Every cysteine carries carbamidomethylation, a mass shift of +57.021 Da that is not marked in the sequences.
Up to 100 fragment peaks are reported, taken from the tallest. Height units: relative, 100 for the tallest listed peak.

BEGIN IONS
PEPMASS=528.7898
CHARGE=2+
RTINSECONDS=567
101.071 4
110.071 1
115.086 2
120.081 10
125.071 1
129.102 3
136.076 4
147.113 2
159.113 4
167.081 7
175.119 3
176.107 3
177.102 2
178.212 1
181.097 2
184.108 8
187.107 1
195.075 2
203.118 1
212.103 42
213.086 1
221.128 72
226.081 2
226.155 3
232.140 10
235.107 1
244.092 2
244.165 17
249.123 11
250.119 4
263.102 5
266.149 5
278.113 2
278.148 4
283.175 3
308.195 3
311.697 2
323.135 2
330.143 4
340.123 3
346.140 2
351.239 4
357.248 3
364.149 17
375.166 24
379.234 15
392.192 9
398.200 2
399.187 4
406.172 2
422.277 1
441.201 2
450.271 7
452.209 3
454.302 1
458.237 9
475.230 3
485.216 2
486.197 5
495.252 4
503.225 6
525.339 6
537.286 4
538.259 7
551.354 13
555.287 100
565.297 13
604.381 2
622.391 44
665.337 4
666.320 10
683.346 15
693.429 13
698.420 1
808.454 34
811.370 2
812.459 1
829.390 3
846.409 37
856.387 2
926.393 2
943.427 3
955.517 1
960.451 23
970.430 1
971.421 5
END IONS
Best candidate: TFDAPPALPK
Conf.: 99%
Chemical formula: C50H77N11O14
Monoisotopic mass: 1055.5651 Da
Error: -0.1 ppm
Intensity explained: 35%
Backbone bonds with an ion: 8 of 9
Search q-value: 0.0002
Precursor neutral mass: 1055.565 Da
Fragment assignments: F immonium = 120.081; y1-H2O = 129.102; y1 = 147.113; a2 = 221.128; y2-H2O = 226.155; y2 = 244.165; b2 = 249.123; int APP = 266.149; y6++ = 311.697; b3-H2O = 346.140; y3 = 357.248; b3 = 364.149; int PPAL = 379.234; y5 = 525.339; y6 = 622.391; y7 = 693.429; y8 = 808.454; y9 = 955.517

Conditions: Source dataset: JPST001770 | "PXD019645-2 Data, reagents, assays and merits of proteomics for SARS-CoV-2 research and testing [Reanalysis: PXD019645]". Digested with trypsin. Measured on Orbitrap Fusion Lumos.